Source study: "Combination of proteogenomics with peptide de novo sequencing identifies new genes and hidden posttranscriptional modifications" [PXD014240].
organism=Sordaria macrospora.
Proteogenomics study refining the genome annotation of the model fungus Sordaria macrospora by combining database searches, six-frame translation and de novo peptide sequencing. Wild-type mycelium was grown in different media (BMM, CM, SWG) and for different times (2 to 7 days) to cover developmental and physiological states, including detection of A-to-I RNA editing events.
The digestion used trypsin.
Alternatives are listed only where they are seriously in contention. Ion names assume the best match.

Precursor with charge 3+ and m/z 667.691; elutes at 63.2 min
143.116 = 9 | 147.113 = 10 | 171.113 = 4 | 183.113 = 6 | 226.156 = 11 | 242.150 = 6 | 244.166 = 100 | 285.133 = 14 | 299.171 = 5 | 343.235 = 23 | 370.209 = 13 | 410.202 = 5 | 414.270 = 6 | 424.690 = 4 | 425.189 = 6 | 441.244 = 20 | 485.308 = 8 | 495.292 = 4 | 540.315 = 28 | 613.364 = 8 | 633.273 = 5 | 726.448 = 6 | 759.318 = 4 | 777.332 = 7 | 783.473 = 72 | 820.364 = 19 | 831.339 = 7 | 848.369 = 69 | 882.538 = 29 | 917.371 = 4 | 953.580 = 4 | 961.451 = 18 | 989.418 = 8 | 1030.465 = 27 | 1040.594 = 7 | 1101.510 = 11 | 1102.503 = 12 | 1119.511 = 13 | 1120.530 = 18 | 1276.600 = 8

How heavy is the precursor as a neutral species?
It is 2000.051 Da, since (m/z − 1.00728) × 3 gives that value.

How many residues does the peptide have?
It contains 20 residues.

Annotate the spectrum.
- 147.113: y1 +K
- 244.166: y2 +P
- 343.235: y3 +V
- 414.270: y4 +A
- 485.308: y5 +A
- 613.364: y6 +Q
- 726.448: y7 +L
- 783.473: y8 +G
- 882.538: y9 +V
- 953.580: y10 +A
- 1040.594: y11 +S
- 285.133: b2 +FH
- 633.273: b5 +NSF
- 777.332: b7 +SG
- 848.369: b8 +A
- 424.690: b8²⁺
- 961.451: b9 +L
- 1119.511: b11 +SA
- 226.156: y2-H2O
- 759.318: b7-H2O
- 831.339: b8-NH3
- 1030.465: b10-H2O
- 1101.510: b11-H2O
- 1102.503: b11-NH3
- 143.116: int. AV-CO
- 171.113: int. AV
- 242.150: int. LQ
- 299.171: int. GLQ
- 370.209: int. GLQA

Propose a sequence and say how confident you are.
FHNSFSGALSAVGLQAAVPK
Est. probability: 0.99

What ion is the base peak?
The ion y2 accounts for m/z 244.166: the last 2 residues (PK), charge 1+.

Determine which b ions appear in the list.
b2, b5, b7, b8, b9 and b11.

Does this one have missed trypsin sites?
Zero missed sites.